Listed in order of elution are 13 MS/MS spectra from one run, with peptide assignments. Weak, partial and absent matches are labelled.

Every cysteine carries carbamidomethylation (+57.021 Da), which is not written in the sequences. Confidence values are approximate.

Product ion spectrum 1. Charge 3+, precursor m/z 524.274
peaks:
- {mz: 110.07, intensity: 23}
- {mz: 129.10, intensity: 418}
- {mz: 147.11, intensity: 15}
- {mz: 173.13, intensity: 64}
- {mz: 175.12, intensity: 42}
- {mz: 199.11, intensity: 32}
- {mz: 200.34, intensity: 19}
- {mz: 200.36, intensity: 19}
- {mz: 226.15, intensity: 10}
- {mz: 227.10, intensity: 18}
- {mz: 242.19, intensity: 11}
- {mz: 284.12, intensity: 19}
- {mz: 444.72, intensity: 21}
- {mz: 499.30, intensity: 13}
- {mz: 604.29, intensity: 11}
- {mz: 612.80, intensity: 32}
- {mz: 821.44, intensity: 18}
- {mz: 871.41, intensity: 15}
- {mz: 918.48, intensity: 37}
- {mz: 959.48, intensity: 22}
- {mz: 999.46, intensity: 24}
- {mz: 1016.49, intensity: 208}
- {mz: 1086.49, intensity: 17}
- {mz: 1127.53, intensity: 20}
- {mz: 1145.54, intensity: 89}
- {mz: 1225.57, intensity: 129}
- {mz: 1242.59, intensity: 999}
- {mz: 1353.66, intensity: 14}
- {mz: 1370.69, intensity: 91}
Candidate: unassigned

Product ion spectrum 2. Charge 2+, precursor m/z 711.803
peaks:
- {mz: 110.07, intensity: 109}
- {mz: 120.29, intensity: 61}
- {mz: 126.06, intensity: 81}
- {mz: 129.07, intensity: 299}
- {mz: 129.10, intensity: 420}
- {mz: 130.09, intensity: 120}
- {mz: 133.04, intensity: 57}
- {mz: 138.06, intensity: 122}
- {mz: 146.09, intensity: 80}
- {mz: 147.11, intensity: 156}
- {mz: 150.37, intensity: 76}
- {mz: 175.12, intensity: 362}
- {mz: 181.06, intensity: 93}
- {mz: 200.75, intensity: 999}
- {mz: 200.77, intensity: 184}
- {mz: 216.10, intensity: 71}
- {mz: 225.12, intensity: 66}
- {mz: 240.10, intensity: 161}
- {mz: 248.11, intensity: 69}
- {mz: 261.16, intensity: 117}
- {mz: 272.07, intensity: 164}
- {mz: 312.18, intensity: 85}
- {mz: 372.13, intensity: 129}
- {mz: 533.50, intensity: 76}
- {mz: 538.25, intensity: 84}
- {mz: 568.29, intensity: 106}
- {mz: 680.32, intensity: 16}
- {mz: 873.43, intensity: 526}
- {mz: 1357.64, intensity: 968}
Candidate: QCTCPSGEELNK (0.90)
Molecular formula: C55H91N17O23S2; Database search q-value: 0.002; Protein match: Low-density lipoprotein receptor-related protein 2 isoform X1 (LOC552358, A0A7M7MMM4); Residues: 1383-1394; Taxon: Apis mellifera
Ion assignments:
  147.11 y1
  261.16 y2
  873.43 y8
  129.10 y1-18
  130.09 y1-17
  272.07 b2-17
  372.13 b3-18
  133.04 imm C(cam)

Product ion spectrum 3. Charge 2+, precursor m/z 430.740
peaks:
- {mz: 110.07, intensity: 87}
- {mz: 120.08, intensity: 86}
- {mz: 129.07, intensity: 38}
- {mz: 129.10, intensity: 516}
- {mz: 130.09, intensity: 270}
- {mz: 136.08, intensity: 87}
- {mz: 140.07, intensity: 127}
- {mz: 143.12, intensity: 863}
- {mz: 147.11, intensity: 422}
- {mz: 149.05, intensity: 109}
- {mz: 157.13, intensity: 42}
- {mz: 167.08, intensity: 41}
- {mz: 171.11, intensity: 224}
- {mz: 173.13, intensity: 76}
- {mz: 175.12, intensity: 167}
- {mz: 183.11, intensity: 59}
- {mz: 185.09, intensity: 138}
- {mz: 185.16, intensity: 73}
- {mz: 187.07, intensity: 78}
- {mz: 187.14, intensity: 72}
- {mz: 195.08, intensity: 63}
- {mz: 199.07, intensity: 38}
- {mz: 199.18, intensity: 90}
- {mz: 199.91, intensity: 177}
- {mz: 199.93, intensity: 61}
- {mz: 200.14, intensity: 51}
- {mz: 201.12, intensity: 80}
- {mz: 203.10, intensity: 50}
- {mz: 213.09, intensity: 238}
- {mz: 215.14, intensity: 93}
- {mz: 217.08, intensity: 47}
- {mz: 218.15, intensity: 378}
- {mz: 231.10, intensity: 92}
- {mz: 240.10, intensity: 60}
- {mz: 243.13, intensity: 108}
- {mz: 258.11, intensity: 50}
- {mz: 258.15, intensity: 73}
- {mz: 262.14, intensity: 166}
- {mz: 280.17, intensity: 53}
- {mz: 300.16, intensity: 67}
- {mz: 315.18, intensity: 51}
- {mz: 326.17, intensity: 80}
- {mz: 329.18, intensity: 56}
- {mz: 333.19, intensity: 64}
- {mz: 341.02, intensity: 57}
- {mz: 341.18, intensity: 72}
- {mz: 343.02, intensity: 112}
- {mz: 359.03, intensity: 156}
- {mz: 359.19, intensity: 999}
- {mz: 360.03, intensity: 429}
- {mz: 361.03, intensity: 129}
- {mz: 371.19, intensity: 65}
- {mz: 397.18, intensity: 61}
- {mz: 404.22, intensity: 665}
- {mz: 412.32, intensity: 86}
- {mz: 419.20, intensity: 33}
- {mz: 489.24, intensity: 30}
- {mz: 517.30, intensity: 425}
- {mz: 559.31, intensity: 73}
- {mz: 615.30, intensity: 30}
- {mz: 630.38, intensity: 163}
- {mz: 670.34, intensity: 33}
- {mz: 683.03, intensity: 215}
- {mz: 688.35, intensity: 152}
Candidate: ETLLGEAK (0.90)
Molecular formula: C37H65N9O14; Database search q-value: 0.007; Protein match: Rho GDP-dissociation inhibitor 3 (LOC409741, A0A7M7MP93); Residues: 879-886; Taxon: Apis mellifera
Ion assignments:
  147.11 y1
  218.15 y2
  404.22 y4
  517.30 y5
  630.38 y6
  231.10 b2
  129.10 y1-18
  130.09 y1-17
  200.14 y2-18
  201.12 y2-17
  329.18 y3-18
  213.09 b2-18
  326.17 b3-18
  203.10 a2
  240.10 int. GEA-18
  258.11 int. GEA
  300.16 int. LGE
  371.19 int. LGEA

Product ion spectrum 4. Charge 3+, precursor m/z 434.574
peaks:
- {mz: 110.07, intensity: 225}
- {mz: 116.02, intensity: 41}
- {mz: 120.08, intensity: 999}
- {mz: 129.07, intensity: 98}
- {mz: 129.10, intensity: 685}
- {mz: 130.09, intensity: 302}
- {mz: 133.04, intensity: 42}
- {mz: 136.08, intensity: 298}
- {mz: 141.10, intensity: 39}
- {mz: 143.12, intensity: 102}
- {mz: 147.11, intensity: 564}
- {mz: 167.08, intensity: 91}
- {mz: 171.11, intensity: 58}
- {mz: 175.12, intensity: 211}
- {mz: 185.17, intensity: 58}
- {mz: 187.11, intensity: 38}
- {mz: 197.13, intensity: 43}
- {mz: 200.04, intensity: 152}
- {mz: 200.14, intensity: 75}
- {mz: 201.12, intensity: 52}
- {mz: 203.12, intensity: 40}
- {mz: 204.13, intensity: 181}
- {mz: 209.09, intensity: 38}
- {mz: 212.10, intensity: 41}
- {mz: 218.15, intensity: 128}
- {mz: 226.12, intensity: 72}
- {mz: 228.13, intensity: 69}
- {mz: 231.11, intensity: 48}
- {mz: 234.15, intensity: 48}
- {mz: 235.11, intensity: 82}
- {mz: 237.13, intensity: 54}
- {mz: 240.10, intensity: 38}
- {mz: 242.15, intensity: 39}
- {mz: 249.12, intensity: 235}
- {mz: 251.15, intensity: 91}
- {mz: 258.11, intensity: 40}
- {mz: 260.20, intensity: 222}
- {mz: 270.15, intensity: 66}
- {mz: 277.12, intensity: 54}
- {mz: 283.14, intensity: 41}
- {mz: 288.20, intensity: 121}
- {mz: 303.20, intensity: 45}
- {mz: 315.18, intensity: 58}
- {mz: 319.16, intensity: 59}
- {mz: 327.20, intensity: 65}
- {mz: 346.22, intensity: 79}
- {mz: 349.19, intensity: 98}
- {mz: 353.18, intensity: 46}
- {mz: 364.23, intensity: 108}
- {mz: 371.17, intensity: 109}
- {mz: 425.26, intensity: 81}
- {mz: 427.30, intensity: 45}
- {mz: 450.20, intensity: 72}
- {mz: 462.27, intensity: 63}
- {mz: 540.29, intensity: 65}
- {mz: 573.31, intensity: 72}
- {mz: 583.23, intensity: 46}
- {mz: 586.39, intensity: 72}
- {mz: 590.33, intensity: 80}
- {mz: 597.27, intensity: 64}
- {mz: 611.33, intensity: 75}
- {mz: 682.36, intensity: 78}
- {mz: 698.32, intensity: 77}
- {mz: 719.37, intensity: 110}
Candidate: GADKNTENLVIK (0.75)
Ion assignments:
  147.11 y1
  260.20 y2
  586.39 y5
  129.07 b2
  129.10 y1-18
  130.09 y1-17
  235.11 b5-17^2
  698.32 b7-18

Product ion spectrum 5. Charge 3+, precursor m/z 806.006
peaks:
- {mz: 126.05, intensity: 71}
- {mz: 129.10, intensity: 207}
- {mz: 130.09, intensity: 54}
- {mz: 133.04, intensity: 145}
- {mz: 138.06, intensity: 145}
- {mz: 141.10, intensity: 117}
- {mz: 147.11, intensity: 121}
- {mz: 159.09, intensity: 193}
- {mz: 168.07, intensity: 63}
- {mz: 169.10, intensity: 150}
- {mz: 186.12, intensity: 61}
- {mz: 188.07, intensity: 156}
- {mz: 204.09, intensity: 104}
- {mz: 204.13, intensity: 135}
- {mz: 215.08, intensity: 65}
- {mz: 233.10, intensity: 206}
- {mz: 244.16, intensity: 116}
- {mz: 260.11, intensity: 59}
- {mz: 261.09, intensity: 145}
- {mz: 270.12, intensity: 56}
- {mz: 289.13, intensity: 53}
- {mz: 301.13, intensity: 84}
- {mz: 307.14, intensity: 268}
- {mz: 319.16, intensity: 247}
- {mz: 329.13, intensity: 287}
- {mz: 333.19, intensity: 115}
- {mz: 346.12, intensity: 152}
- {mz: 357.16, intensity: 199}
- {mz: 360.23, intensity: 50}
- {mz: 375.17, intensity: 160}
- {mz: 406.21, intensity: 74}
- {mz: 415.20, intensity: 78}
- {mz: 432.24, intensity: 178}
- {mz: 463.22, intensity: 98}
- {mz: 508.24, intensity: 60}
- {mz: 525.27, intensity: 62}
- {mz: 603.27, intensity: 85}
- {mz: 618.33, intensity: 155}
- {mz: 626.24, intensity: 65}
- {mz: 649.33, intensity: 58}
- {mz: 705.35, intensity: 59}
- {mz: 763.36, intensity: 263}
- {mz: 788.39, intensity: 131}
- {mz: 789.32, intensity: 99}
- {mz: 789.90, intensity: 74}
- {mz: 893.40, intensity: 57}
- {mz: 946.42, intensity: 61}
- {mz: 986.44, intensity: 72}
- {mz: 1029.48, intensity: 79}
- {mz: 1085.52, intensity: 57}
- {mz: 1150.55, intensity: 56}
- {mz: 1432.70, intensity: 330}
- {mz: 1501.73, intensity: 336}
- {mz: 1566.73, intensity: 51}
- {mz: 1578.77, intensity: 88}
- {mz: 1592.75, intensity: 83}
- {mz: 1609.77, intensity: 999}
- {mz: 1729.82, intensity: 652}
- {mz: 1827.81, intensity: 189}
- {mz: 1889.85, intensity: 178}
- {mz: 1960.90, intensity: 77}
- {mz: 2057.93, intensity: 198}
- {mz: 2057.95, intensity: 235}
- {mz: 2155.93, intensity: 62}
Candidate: none found

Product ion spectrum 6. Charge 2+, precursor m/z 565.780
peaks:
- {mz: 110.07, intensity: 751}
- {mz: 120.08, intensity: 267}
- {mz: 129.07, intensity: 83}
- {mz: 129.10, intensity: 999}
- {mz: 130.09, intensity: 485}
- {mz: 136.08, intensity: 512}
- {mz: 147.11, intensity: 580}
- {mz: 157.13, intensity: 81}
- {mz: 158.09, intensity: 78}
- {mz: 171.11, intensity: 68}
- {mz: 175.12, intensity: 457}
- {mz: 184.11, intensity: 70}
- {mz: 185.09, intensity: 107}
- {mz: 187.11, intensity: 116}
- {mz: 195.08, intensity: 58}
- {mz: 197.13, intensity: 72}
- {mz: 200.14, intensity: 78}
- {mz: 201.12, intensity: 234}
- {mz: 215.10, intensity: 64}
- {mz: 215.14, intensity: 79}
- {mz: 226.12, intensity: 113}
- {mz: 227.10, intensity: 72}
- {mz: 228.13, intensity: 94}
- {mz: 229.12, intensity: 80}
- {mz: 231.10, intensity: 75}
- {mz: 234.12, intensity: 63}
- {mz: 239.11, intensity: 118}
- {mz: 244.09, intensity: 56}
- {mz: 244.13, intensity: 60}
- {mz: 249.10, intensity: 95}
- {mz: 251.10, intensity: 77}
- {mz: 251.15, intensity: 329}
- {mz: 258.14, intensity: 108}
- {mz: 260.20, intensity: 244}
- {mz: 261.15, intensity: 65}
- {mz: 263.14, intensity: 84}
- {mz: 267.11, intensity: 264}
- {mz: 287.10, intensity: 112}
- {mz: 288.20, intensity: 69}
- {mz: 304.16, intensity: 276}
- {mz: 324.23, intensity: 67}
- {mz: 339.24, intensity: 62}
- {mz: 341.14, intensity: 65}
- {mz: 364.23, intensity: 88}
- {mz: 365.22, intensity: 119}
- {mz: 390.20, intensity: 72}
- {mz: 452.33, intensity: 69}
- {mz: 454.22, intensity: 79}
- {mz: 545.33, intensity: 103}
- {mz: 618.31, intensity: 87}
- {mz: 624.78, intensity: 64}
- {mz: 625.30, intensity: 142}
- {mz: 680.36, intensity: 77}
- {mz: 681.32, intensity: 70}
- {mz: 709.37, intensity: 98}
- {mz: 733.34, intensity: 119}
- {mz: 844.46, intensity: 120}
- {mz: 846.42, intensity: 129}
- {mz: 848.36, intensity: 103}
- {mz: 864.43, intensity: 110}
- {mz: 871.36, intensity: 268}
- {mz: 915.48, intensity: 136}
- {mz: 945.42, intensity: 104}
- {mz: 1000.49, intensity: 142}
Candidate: HESTLGMDLK (0.60)
Ion assignments:
  147.11 y1
  260.20 y2
  864.43 y8
  267.11 b2
  625.30 b6
  871.36 b8
  129.10 y1-18
  130.09 y1-17
  249.10 b2-18
  239.11 a2
  110.07 imm H

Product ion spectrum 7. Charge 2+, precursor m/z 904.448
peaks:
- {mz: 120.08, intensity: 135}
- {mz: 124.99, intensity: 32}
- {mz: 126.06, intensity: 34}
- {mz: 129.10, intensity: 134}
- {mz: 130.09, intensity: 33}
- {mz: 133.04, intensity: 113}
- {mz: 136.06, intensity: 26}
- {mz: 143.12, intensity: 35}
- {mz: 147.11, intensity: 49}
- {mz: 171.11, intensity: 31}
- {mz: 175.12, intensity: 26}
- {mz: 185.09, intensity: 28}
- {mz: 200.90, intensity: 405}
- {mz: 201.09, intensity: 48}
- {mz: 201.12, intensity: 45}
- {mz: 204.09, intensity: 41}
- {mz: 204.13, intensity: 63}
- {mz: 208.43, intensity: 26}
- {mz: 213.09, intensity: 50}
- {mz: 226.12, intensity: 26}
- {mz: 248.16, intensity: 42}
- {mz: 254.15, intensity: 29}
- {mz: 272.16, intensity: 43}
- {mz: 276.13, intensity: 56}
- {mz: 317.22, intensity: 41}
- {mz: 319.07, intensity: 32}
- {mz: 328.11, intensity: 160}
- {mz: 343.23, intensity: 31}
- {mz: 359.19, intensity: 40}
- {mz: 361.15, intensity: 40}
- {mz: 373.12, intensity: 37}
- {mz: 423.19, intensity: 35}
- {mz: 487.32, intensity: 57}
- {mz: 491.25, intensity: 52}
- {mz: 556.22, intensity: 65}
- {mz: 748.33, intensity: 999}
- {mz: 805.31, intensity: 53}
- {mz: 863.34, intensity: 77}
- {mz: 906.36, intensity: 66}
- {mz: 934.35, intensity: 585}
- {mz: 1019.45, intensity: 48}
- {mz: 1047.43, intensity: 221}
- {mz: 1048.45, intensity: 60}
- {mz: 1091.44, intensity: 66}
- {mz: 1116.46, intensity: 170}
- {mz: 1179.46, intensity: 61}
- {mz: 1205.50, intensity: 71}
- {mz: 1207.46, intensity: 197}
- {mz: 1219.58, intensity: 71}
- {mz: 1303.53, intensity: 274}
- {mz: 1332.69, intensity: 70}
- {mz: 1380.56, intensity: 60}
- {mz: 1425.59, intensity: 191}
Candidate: EAFQLMDQDKDGIIGK (0.90)
Molecular formula: C78H126N20O27S; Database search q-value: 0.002; Protein match: Myosin regulatory light chain 2 (LOC409881, A0A7M7GSU9); Residues: 77-92; Taxon: Apis mellifera
Ion assignments:
  147.11 y1
  204.13 y2
  317.22 y3
  487.32 y5
  1219.58 y11
  1332.69 y12
  201.09 b2
  129.10 y1-18
  130.09 y1-17
  120.08 imm F
Another precursor seems to contribute: TREECEELCVTPDDLDPCDQTK/3 at m/z 904.05, with y2 248.16, y4 491.25, y6 748.33, b6 805.31, b7 934.35

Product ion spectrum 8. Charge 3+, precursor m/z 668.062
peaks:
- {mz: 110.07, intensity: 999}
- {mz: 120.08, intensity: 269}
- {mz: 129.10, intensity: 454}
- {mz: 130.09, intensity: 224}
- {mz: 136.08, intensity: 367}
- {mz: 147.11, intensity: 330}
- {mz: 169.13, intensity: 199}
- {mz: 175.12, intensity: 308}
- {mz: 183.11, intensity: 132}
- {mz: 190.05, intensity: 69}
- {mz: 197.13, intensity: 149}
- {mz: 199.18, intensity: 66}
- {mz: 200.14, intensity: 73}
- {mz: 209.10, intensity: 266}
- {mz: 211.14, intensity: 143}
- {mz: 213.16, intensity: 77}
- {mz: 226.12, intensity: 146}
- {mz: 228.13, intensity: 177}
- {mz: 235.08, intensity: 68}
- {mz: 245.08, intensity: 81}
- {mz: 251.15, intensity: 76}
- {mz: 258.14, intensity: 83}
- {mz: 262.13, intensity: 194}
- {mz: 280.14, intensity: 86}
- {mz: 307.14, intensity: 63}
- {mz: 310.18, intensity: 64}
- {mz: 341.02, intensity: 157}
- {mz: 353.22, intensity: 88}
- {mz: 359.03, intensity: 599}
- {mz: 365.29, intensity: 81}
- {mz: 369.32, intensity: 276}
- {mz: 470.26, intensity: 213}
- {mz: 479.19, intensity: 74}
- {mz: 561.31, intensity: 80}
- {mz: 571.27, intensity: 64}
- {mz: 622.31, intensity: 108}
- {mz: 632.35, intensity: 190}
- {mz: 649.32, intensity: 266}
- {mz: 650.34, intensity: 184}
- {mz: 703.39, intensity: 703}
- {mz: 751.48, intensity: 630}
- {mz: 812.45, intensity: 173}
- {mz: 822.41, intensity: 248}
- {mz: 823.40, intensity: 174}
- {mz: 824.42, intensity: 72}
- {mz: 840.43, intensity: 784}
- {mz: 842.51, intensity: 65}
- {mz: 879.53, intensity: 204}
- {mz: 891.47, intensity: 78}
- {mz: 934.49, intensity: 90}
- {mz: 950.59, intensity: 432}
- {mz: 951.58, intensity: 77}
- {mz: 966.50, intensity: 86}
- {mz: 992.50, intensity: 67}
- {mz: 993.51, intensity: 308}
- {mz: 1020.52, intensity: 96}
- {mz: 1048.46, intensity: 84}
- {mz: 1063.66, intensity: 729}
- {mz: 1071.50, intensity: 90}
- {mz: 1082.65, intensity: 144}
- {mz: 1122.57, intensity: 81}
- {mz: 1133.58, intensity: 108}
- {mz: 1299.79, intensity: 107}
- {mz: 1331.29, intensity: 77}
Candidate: unassigned

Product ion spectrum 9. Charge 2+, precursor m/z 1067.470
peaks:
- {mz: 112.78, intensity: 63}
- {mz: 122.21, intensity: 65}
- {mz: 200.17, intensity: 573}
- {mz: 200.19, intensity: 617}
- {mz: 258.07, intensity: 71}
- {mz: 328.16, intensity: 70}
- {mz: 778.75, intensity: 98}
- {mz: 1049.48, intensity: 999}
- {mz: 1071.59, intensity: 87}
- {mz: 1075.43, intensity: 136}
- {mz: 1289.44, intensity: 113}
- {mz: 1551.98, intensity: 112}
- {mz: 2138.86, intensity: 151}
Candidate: M[+15.9949]YNFDGLDLDWSFPNQR (0.35)
Ion assignments:
  1049.48 y8

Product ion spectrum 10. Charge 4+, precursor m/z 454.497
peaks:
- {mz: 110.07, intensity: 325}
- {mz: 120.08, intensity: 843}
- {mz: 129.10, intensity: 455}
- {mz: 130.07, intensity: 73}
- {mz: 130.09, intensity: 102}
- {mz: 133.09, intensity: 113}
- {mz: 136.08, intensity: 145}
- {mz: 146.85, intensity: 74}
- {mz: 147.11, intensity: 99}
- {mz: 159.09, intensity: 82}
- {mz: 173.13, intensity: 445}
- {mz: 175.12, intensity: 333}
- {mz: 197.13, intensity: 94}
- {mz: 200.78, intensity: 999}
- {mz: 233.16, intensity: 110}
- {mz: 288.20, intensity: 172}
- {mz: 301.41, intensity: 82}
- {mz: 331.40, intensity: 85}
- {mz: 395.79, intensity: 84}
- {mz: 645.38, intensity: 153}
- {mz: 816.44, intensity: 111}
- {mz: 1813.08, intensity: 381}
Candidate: unassigned

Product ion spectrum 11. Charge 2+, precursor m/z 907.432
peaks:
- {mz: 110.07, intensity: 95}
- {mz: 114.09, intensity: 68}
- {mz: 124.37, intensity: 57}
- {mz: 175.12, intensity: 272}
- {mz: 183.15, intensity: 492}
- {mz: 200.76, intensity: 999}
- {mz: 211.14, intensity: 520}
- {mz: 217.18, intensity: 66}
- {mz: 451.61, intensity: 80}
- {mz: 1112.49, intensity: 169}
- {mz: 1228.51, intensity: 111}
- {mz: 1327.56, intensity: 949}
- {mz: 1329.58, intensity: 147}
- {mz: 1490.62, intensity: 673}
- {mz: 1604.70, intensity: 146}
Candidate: IPLYTDEYWNCAIR (0.90)
Molecular formula: C83H120N20O24S; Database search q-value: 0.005; Protein match: Glucose dehydrogenase [FAD, quinone] (LOC552457, A0A7M7GSU0); Residues: 532-545; Taxon: Apis mellifera
Ion assignments:
  175.12 y1
  1327.56 y10
  1490.62 y11
  211.14 b2
  183.15 a2

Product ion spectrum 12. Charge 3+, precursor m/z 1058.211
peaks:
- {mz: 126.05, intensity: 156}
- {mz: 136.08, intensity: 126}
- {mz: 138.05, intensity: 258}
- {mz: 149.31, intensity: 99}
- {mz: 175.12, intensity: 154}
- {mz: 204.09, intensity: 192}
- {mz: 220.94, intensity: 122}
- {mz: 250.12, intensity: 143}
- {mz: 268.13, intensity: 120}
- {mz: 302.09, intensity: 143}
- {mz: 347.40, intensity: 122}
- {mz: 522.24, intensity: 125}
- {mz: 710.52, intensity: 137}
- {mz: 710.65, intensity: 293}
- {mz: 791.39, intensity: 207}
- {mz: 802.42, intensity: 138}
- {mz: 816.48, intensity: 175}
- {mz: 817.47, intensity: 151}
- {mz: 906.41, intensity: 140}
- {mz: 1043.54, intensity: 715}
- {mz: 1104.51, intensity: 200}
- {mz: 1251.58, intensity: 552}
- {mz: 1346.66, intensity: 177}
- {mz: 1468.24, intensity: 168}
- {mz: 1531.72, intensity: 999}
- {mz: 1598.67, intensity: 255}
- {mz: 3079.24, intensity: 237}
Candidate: KQFPSAPTSVPTSISIPTWQLDAAGTSQEK (0.60)
Ion assignments:
  791.39 y8
  906.41 y9
  1531.72 y14
  1043.54 b10

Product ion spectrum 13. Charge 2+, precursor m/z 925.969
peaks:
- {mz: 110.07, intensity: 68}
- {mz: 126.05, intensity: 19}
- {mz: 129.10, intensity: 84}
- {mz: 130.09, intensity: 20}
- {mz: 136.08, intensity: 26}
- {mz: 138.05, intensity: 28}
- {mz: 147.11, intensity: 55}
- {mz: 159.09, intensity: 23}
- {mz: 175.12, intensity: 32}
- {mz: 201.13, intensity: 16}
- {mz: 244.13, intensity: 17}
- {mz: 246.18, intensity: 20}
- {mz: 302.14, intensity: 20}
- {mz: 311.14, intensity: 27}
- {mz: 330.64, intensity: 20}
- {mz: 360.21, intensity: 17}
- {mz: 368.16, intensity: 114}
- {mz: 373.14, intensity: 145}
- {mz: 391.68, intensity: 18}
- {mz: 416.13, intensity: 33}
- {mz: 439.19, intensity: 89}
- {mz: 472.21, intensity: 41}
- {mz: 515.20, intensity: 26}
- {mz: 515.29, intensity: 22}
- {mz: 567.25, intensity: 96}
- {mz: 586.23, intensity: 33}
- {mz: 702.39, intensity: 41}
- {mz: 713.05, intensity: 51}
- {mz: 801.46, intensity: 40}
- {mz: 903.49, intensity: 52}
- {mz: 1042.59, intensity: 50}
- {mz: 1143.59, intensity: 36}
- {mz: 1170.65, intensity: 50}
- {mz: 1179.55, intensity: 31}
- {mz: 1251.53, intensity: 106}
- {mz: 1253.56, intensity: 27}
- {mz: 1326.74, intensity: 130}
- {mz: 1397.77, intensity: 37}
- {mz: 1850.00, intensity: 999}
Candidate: no reliable match

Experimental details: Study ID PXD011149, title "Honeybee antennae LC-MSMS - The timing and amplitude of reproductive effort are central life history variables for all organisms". Source species: Apis mellifera. Proteins were digested with trypsin. Instrument: Q Exactive.